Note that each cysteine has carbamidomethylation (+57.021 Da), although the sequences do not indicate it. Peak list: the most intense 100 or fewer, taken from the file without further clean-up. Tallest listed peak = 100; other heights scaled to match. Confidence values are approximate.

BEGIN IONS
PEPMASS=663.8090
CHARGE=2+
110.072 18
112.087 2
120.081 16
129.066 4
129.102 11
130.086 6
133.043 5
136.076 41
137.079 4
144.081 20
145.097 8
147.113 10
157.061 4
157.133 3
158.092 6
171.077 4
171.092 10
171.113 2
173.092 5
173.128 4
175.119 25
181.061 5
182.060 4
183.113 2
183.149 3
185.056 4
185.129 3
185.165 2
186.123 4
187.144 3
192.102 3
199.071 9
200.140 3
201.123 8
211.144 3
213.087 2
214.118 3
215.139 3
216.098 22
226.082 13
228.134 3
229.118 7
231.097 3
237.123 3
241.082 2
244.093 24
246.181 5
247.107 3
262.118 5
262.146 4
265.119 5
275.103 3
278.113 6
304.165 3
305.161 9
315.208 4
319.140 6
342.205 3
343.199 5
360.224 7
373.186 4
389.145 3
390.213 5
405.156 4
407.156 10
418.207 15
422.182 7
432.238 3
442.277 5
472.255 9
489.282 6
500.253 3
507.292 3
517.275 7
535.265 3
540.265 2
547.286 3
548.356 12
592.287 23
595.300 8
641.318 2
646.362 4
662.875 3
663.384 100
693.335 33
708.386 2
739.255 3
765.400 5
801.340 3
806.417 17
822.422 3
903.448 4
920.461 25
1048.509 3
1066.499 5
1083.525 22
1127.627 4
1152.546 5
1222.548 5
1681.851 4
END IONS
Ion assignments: 175.119 y(1) +R, 422.182 y(3) +CS, 535.265 y(4) +L, 592.287 y(5) +G, 693.335 y(6) +T, 806.417 y(7) +L, 920.461 y(8) +N, 1083.525 y(9) +Y, 244.093 b(2) +NE, 407.156 b(3) +Y, 158.092 y(1)-NH3, 405.156 y(3)-NH3, 1066.499 y(9)-NH3, 226.082 b(2)-H2O, 389.145 b(3)-H2O, 216.098 a(2), 171.113 GL internal, 187.144 LT-CO internal, 200.140 NL-CO internal, 215.139 LT internal, 228.134 NL internal, 278.113 YN internal, 112.087 imm. R-NH3, 133.043 imm. C(cam), 136.076 imm. Y, 137.079 imm. Y iso1
Peptide: NEYNLTGLCSR (99%)
Modified residues: only the fixed ones | Elemental formula: C54H87N17O20S | Error: +0.0 ppm | Share of listed intensity explained: 39% | Bonds covered: 8 of 10

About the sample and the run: Species in the dataset: Spodoptera frugiperda and Trichoplusia ni. Conditions of this sample: strain: Sf21; material: cells; extract: tryptic peptides, high pH reversed-phase prefractionated; method: MaxQuant Andromeda peak list, HCD FTMS. The proteins were cleaved with trypsin. Fragment peaks have been charge-reduced to 1+ wherever their charge could be determined.